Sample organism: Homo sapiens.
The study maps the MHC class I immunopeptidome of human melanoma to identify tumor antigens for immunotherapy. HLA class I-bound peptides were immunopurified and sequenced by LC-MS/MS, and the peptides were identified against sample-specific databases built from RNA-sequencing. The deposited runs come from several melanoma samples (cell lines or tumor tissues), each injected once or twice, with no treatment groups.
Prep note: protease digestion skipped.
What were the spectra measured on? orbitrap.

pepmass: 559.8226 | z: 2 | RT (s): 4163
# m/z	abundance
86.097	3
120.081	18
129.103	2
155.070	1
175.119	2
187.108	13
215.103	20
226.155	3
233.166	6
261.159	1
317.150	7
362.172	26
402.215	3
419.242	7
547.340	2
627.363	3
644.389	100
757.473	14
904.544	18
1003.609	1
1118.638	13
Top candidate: DVFIPKPFR
Reliability: 99%
Mods: none; Share of listed intensity explained: 96%; Backbone bonds with an ion: 7 of 8; Source protein: TAR DNA-binding protein 43 (TARDBP, Q13148); Location: 219-227; Protein's organism: Homo sapiens; Neutral mass: 1117.631 Da; Residues the ladder does not order: P7-F8
Ion assignments: imm. L/I (86.097) | imm. F (120.081) | y1 (175.119) | a2 (187.108) | b2 (215.103) | internal PK (226.155) | internal FI-CO (233.166) | internal FI (261.159) | b3 (362.172) | y3-NH3 (402.215) | y3 (419.242) | y4 (547.340) | y5-NH3 (627.363) | y5 (644.389) | y6 (757.473) | y7 (904.544) | y8 (1003.609) | precursor (1118.638)